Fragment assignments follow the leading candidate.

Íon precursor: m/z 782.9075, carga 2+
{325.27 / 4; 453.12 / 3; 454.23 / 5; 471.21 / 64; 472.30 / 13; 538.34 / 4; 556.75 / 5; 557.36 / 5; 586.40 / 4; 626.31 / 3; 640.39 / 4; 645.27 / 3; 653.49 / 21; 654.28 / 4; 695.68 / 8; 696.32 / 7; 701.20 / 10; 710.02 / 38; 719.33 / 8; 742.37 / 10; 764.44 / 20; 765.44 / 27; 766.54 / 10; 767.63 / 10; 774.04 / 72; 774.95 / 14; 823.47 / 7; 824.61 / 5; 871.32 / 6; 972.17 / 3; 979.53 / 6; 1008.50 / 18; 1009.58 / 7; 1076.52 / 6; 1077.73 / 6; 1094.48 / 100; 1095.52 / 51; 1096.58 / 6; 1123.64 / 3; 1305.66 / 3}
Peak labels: y4 = 471.21; y5 = 586.40; y6 = 742.37; y7 = 871.32; y8 = 1008.50; y9 = 1123.64; y10++ = 626.31; b5 = 557.36; b7 = 823.47; b8 = 979.53; b9 = 1094.48; b11 = 1305.66; b11++ = 653.49; b12++ = 710.02; y4-NH3 = 454.23; b9-H2O = 1076.52; precursor-H2O++ = 774.04; y4 iso1 = 472.30; y8 iso1 = 1009.58; b9 iso1 = 1095.52
Shortlist:
  LSIQDHERDPNLK: very strong
PTMs: none
Mass error: -0.0 ppm
Explained intensity: 74%
Bonds covered: 9 of 12
Neutral mass: 1563.800 Da

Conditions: The analysed material came from Arabidopsis thaliana. Proteolysis was carried out with trypsin. The experiment used LTQ Orbitrap Velos as its mass spectrometer. Fragments were measured at unit resolution, so match them within 0.5 m/z.